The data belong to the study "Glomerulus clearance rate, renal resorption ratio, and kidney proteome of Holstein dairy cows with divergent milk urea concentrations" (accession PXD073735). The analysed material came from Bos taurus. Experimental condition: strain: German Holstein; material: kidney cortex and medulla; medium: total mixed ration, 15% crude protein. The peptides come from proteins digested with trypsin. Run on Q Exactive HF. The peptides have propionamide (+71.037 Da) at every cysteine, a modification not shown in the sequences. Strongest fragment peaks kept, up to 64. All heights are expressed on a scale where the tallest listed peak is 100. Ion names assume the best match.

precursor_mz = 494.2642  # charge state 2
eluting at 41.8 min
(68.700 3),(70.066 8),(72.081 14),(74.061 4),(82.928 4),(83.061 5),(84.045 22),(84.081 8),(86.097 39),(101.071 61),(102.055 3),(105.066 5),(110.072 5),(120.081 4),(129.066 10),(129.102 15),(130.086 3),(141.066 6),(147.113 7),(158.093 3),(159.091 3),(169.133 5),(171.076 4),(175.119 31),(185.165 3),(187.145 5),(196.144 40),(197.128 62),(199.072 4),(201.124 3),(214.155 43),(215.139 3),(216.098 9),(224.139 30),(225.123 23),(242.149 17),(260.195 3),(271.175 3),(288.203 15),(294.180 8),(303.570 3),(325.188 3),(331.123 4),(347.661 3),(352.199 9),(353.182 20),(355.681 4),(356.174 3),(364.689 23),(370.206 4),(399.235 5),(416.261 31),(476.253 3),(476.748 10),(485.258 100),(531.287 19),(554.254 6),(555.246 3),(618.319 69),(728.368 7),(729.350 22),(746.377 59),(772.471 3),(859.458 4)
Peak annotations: 175.119 = y1 +R; 288.203 = y2 +L; 416.261 = y3 +Q; 531.287 = y4 +D; 618.319 = y5 +S; 746.377 = y6 +Q; 859.458 = y7 +L; 242.149 = b2 +QL; 370.206 = b3 +Q; 158.093 = y1-NH3; 271.175 = y2-NH3; 399.235 = y3-NH3; 728.368 = y6-H2O; 729.350 = y6-NH3; 364.689 = y6-H2O++; 224.139 = b2-H2O; 225.123 = b2-NH3; 352.199 = b3-H2O; 353.182 = b3-NH3; 554.254 = b5-H2O; 555.246 = b5-NH3; 101.071 = a1; 214.155 = a2; 485.258 = prec-H2O++; 216.098 = int(QS); 331.123 = int(QSD); 84.045 = Imm-Q-NH3; 86.097 = Imm-L/I
Possible sequences: {"QLQSDQLR": "99%"}
Elemental formula: C40H70N14O15
Calculated monoisotopic mass: 986.5145 Da
Explained intensity: 71%
Cleavages seen: 7 of 7
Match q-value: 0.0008
Protein's organism: Bos taurus
Cleavage: one end was not made by the enzyme